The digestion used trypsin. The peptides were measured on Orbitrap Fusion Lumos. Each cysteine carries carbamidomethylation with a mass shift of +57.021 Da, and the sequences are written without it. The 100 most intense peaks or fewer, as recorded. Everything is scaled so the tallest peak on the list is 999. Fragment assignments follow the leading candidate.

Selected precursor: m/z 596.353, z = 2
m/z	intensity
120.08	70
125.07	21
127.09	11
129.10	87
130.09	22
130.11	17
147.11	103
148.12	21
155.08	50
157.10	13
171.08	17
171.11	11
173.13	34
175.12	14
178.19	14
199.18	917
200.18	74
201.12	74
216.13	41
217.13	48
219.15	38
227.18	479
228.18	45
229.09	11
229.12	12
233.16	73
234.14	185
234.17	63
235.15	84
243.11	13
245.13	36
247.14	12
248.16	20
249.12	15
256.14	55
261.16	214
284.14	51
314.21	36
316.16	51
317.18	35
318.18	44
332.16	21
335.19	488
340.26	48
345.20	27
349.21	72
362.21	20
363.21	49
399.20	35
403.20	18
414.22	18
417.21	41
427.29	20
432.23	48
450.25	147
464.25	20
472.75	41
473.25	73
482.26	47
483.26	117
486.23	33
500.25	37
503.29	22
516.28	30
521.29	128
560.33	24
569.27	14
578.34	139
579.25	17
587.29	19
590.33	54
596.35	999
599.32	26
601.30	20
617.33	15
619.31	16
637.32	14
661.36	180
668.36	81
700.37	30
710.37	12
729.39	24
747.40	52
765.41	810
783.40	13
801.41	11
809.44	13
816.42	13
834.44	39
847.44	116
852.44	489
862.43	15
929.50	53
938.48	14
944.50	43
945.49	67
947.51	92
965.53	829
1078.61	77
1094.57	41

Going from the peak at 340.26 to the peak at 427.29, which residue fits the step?
Observed difference: 87.03. Matching residue: serine (S). Residue mass: 87.03.

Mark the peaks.
y1 147.11, y2 248.16, y3 349.21, y4 450.25, y5 521.29, y6 668.36, y7 765.41, y8 852.44, y9 965.53, y9(2+) 483.26, y10 1078.61, b2 227.18, b3 340.26, b4 427.29, y1-H2O 129.10, y1-NH3 130.09, y5-H2O 503.29, y7-H2O 747.40, y8-H2O 834.44, y9-H2O 947.51, a2 199.18, precursor(2+) 596.35, int. LS-CO 173.13, int. LS 201.12, int. PF-CO 217.13, int. PF 245.13, int. ILS 314.21, int. PFA 316.16, int. SPF 332.16, int. SPFA 403.20, int. PFAT 417.21, immonium F 120.08, y1-H2O iso1 130.11, y1 iso1 148.12, a2 iso1 200.18, b2 iso1 228.18

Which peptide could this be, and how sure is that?
IILSPFATTTK - near certain
Likely co-fragmented peptide: VFPWASSLQR [z=2] - y1 175.12, b2 247.14, y5 590.33, y6 661.36, y7 847.44, y8 944.50